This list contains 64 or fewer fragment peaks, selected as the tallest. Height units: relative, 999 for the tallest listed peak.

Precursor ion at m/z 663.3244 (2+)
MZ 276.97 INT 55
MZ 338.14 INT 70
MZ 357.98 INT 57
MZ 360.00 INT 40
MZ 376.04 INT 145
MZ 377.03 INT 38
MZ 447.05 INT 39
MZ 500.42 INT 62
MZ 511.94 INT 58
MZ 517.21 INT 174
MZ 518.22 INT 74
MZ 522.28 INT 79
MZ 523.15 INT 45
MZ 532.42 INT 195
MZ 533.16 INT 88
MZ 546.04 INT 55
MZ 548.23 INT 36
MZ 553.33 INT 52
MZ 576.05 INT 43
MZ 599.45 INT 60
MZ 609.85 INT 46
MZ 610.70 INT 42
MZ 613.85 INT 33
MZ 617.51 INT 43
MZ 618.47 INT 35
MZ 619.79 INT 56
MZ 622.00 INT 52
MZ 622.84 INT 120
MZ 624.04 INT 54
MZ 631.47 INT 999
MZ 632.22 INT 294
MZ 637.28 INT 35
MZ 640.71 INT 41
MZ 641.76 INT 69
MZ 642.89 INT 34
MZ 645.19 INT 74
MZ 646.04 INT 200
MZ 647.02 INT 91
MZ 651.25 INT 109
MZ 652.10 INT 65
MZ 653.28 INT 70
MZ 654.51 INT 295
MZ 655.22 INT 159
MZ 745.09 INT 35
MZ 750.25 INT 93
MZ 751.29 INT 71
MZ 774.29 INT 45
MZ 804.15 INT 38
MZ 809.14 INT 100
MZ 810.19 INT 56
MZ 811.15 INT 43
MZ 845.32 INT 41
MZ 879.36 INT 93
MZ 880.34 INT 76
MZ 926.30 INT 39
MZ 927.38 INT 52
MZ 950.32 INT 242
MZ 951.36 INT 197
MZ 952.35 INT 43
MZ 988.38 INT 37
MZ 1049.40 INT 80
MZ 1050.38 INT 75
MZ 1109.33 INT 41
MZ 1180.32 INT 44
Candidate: M[Oxidation]EVAEVEALYR (prob. 99%)
Modifications: oxidation on M1 | Formula: C57H92N14O20S | Calculated mass: 1324.6333 Da | Error: +0.7 ppm | Matched intensity: 28% | Cleavages seen: 7 of 10 | Protein match: Phosphoenolpyruvate synthase regulatory protein (ppsR, P0A8A6) | Measured neutral mass: 1324.634 Da | Stretches of unproven order: M1-E2, A8-L9, Y10-R11
Identified fragments: 654.51 is p-H2O^2+ | 950.32 is y_8 | 655.22 is p-NH3^2+ | 376.04 is b_3 | 651.25 is y_5 | 750.25 is y_6 | 879.36 is y_7 | 1049.40 is y_9 | 522.28 is y_4 | 338.14 is y_2 | 357.98 is b_3-H2O | 276.97 is b_2 | 576.05 is b_5 | 447.05 is b_4 | 377.03 is b_3 isotope | 804.15 is b_7 | 988.38 is b_9

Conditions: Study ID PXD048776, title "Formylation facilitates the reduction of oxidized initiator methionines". Sample source (organism): Escherichia coli. The sample: method: C18 nanoLC, Orbitrap Fusion Lumos, positive mode, DDA CID. Digestion of the proteins employed trypsin. Fragmentation used: CID. Fragment masses are of low resolution, good to about 0.5 m/z.